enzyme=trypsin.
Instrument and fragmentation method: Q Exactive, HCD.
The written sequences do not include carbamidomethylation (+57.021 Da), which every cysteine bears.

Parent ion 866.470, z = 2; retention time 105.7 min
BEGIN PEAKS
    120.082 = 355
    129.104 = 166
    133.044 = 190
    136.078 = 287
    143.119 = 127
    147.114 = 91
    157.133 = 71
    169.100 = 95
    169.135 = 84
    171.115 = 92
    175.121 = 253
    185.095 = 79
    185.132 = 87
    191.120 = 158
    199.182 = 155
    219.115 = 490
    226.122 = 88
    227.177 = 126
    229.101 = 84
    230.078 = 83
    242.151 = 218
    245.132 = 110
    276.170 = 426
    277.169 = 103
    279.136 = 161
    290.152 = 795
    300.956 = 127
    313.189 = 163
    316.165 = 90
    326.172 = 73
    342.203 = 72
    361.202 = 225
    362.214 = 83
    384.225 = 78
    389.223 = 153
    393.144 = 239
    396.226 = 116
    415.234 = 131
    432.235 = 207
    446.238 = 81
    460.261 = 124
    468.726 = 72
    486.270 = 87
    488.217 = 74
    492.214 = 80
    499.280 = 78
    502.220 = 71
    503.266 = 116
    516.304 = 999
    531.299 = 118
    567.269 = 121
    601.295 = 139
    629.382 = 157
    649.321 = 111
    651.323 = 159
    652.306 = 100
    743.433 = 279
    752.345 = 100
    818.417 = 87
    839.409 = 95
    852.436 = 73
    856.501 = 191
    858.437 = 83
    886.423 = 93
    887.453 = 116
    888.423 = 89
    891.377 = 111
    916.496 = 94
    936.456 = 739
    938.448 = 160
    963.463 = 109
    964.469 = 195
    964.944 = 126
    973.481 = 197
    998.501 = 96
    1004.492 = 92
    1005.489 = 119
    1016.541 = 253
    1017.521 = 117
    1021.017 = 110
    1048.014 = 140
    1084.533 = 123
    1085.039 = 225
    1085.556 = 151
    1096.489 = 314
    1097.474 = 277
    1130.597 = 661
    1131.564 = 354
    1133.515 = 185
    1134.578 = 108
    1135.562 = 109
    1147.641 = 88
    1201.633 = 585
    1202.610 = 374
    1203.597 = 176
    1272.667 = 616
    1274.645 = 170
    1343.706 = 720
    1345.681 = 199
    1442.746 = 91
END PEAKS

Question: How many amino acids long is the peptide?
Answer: The peptide is 16 residues long.

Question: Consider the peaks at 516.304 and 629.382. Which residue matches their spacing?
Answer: Measured gap 113.078 versus residue mass 113.084: a match to leucine or isoleucine (L/I).

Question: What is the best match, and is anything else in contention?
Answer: {"FAAVAAANCINIPLMR": 0.99}

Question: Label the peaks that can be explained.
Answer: 120.082 imm. F, 133.044 imm. C(cam), 175.121 y1, 191.120 a2, 219.115 b2, 242.151 int(AAV), 290.152 b3, 313.189 int(AAVA), 389.223 b4, 460.261 b5, 499.280 y4-NH3, 516.304 y4, 531.299 b6, 629.382 y5, 743.433 y6, 1016.541 y8, 1130.597 y9, 1201.633 y10, 1272.667 y11, 1343.706 y12

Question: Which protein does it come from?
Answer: Sideroflexin-1 (SFXN1, Q9H9B4), residues 182 to 197; it is shared, with other genes numbering 1.

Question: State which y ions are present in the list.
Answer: y1, y4, y5, y6, y8, y9, y10, y11 and y12.

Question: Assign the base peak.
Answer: Peak at m/z 516.304, assigned y4: the last 4 residues (PLMR), charge 1+.